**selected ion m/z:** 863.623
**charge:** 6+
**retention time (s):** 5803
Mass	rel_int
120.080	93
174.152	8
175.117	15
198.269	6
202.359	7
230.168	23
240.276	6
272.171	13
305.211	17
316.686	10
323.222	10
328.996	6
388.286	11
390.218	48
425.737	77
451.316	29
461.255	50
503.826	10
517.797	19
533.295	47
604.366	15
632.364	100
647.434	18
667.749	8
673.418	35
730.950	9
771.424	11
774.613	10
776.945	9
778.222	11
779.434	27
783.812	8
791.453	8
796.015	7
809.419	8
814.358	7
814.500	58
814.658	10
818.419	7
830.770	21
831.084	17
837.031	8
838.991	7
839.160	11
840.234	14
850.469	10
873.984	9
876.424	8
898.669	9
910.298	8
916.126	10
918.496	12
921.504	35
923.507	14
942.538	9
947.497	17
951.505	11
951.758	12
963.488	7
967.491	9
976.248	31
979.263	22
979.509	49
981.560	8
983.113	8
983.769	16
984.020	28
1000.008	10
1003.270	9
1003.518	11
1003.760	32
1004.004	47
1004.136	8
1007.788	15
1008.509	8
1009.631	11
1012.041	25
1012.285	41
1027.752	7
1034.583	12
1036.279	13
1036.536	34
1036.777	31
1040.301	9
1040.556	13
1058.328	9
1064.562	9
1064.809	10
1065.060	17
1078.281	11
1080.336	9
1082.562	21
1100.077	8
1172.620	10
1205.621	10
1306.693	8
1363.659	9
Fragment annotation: 451.316 -> y1; 533.295 -> b3; 632.364 -> b4; 779.434 -> b5; 850.469 -> b6; 921.504 -> b7; 1034.583 -> b8; 604.366 -> a4; 120.080 -> immonium F; 305.211 -> tag ion
Leading candidate: (tmtpro)-GGNVFAALIQDQS(ph)EDEEEEEEK(tmtpro)HPPK(tmtpro)PAK(tmtpro)PEK(tmtpro)
Chance of being right: 0.60
Neutral mass: 5175.694 Da

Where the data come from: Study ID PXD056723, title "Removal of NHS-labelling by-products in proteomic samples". The study covers Homo sapiens and Bos taurus. Sample conditions: strain: Expi293; material: cell line tryptic peptides; treatment: pooled quench conditions; extract: phosphopeptide enriched (Zr IMAC); pooled channels: Tris, hydroxylamine, methylamine quench. Proteins were subjected to digestion with trypsin. Acquisition: HCD on Orbitrap Ascend.